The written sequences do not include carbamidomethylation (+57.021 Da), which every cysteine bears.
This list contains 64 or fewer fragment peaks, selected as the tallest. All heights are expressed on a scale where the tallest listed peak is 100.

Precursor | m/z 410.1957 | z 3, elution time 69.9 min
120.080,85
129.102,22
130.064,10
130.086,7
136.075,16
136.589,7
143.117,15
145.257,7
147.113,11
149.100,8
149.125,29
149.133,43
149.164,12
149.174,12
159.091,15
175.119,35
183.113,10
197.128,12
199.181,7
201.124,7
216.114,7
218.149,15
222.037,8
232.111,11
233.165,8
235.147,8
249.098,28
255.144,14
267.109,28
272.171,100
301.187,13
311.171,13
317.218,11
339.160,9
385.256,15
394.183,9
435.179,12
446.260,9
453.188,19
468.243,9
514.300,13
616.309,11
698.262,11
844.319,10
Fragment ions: y1 at 175.12 | y2 at 272.17 | y2^2 at 136.59 | y3 at 385.26 | y4 at 514.30 | b2 at 267.11 | b3 at 453.19 | b6 at 844.32 | y2-17 at 255.14 | b2-18 at 249.10 | b3-18 at 435.18 | Imm-F at 120.08 | Imm-W at 159.09
Possible peptides: {"EHWFDELPR": "99%"}
Monoisotopic mass: 1227.5673 Da; Cleavages seen: 6 of 8; Source protein: Two pore channel protein 1 (TPCN1, Q9ULQ1); Protein's organism: Homo sapiens; Observed mass: 1227.565 Da; Residues whose order the peaks leave open: E1-H2, F4-D5

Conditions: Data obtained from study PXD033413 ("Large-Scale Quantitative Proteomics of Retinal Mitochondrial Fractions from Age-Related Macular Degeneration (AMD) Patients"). Organism of origin: Homo sapiens. Sample details: material: retinal pigment epithelium, organelle-enriched fraction; clinical group: early AMD (Minnesota Grading System stage 2). Proteins were proteolysed with trypsin. Analysis was carried out on Orbitrap Fusion Lumos.